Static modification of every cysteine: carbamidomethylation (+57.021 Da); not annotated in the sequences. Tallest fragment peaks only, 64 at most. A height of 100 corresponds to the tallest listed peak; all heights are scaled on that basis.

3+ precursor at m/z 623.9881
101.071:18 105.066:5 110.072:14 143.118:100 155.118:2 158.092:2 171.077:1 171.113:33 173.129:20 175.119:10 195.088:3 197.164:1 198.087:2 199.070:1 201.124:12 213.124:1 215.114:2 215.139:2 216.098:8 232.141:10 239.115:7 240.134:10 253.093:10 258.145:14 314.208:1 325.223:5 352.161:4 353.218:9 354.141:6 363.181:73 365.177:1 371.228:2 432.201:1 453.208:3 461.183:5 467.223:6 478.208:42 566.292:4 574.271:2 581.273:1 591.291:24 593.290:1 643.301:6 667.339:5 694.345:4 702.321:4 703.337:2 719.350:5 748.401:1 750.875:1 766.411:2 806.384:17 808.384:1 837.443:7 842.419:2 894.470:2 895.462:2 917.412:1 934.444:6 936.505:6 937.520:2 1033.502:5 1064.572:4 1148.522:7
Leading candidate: GLSILTHDVQSQLN(deam)MGR (confident, 99%)
Chemical formula: C78H132N24O27S
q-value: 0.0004
Organism: Homo sapiens
Peak assignments:
  101.071 imm(Q)
  110.072 imm(H)
  143.118 a2
  158.092 y1-NH3
  171.113 b2
  173.129 int(LS-CO)
  175.119 y1
  198.087 int(QS-H2O)
  201.124 int(LS)
  215.114 y2-NH3
  215.139 int(LT)
  216.098 int(QS)
  232.141 y2
  239.115 int(TH)
  240.134 b3-H2O
  253.093 int(HD)
  258.145 b3
  314.208 int(LSI)
  352.161 int(HDV)
  353.218 b4-H2O
  354.141 int(THD)
  363.181 y3
  371.228 b4
  453.208 int(THDV)
  461.183 y4-NH3
  467.223 int(LTHD)
  478.208 y4
  574.271 y5-NH3
  591.291 y5
  643.301 y11 2+
  702.321 y6-NH3
  719.350 y6
  806.384 y7
  837.443 b8
  917.412 y8-NH3
  934.444 y8
  1033.502 y9
  1064.572 b10

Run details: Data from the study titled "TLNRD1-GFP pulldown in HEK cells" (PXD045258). Derived from Homo sapiens. Sample details: strain: HEK293T; material: cell lysate; genotype: transient expression of GFP-TLNRD1; treatment: GFP-TLNRD1 bait; medium: DMEM with 10% fetal bovine serum; extract: GFP-Trap pulldown. Proteolytic enzyme: trypsin. The measurements used Orbitrap Fusion Lumos as the mass spectrometer and HCD for fragmentation.